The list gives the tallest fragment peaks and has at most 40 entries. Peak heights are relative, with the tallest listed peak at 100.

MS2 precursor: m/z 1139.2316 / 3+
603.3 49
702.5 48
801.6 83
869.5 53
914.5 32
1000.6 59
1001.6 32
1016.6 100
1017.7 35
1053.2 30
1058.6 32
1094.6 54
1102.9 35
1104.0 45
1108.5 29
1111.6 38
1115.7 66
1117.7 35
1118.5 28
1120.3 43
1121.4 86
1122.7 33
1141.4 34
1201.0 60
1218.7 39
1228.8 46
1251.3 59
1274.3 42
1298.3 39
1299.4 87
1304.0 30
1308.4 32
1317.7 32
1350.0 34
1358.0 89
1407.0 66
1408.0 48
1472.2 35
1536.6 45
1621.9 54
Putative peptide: LPEGIEMVMPGDN[Deamidated]VTM[Oxidation]EVDLINSIVVEEGLR
ID confidence: 45%
Other candidates: LPEGIEMVM[Oxidation]PGDN[Deamidated]VTMEVDLINSIVVEEGLR 35%; something else 20%
Too few site-determining ions to place the modification firmly.
Precursor neutral mass: 3414.673 Da
Fragment matches (top candidate): 603.3 [y5]; 702.5 [y6]; 801.6 [y7]; 914.5 [y8]; 1001.6 [y9]; 1115.7 [y10]; 1228.8 [y11]; 1016.6 [y18++]; 1274.3 [y23++]; 869.5 [b8]; 1000.6 [b9]; 1094.6 [b20++]; 1308.4 [b24++]; 1358.0 [b25++]; 1472.2 [b27++]; 1536.6 [b28++]; 1299.4 [b24-H2O++]

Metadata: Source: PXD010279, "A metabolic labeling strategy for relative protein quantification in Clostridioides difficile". This one is from Clostridioides difficile 630. Sample details: strain: 630Δerm; material: cells; extract: cytosolic protein fraction; medium: brain heart infusion (BHI) complex medium; time: late exponential phase; internal standard: 15N-labelled cells grown on 15N-CDCM. Digestion of the proteins employed trypsin. Tandem mass spectra were obtained on LTQ Orbitrap Velos by means of CID fragmentation. Low-resolution MS/MS; allow 0.5 m/z on fragment masses.